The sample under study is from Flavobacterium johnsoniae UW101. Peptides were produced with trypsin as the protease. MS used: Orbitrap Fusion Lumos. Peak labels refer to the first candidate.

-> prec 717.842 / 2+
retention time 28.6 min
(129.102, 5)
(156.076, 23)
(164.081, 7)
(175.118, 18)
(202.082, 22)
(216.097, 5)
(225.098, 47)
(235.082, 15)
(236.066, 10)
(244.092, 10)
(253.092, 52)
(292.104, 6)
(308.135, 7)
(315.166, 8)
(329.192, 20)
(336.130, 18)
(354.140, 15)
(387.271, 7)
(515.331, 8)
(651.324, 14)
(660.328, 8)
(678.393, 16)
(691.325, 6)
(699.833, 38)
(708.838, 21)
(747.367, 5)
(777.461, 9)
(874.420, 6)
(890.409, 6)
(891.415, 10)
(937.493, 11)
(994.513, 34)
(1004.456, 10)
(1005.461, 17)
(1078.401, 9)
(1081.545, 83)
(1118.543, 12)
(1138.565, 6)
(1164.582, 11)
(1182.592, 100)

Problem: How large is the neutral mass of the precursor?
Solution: A neutral mass of 1433.669 Da follows from (m/z − 1.00728) × 2.

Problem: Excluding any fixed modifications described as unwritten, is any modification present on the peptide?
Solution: Yes, the peptide bears carbamidomethylation on C6.

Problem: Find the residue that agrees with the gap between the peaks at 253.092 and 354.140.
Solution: They sit 101.048 apart, and that matches threonine (T) (residue mass 101.048).

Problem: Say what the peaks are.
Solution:
* 175.118 = y1 +R
* 387.271 = y3 +LV
* 515.331 = y4 +Q
* 678.393 = y5 +Y
* 777.461 = y6 +V
* 937.493 = y7 +C[+57.0215]
* 994.513 = y8 +G
* 1081.545 = y9 +S
* 1182.592 = y10 +T
* 660.328 = y11(2+) +H
* 253.092 = b2 +DH
* 354.140 = b3 +T
* 1164.582 = y10-H2O
* 651.324 = y11-H2O(2+)
* 235.082 = b2-H2O
* 336.130 = b3-H2O
* 225.098 = a2
* 708.838 = prec-H2O(2+)

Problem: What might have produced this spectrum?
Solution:
1. DHTSGC[+57.0215]VYQLVR, probability 99%
Probably mixed in: SNILNGSGC[+57.0215]SIPGR (2+), giving b2 202.082, b3 315.166, y3 329.192, y9 890.409, y10 1004.456